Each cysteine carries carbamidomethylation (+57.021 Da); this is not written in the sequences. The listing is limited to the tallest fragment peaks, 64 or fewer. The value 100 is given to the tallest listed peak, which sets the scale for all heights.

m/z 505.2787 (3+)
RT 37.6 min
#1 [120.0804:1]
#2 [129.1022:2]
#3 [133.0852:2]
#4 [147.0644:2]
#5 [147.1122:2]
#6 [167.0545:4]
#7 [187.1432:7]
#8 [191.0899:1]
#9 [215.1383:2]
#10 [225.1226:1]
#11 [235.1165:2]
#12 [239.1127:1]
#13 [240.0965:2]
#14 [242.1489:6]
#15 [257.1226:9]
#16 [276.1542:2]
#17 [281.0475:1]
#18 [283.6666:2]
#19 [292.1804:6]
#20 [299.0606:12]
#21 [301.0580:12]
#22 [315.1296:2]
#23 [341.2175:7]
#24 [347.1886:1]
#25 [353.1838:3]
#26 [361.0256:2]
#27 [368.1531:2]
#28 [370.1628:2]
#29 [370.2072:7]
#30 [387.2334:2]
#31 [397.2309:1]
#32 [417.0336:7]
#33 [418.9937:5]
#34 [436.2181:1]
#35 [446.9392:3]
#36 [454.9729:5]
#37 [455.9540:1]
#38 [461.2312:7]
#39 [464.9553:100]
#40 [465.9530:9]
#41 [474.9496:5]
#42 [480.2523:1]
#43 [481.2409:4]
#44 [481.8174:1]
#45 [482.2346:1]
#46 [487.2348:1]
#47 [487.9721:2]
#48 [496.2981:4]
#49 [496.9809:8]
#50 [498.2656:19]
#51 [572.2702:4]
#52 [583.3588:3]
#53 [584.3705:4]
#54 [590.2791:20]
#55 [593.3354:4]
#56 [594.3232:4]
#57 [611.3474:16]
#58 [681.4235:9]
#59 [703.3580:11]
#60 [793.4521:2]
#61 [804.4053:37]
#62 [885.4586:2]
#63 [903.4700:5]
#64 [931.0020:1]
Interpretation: LQQQIVTIENAEK 99%
Modified residues: none
Theoretical neutral mass: 1512.8148 Da
Mass error: -0.3 ppm
Protein: Centrosomal protein of 83 kDa (CEP83, Q9Y592)
Observed mass: 1512.814 Da
Order not shown by the fragments: L1-Q2
Assignments:
129.1022: y(1)-H2O
147.1122: y(1)
225.1226: b(2)-NH3
242.1489: b(2)
276.1542: y(2)
315.1296: internal ENA
341.2175: internal QIV
347.1886: y(3)
353.1838: b(3)-NH3
370.2072: b(3)
461.2312: y(4)
480.2523: b(4)-H2O
481.2409: b(4)-NH3
498.2656: b(4)
572.2702: y(5)-H2O
590.2791: y(5)
593.3354: b(5)-H2O
594.3232: b(5)-NH3
611.3474: b(5)
703.3580: y(6)
793.4521: b(7)-H2O
804.4053: y(7)
885.4586: y(8)-H2O
903.4700: y(8)

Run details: The specimen is from Homo sapiens. Digested with trypsin. Ions fragmented via HCD.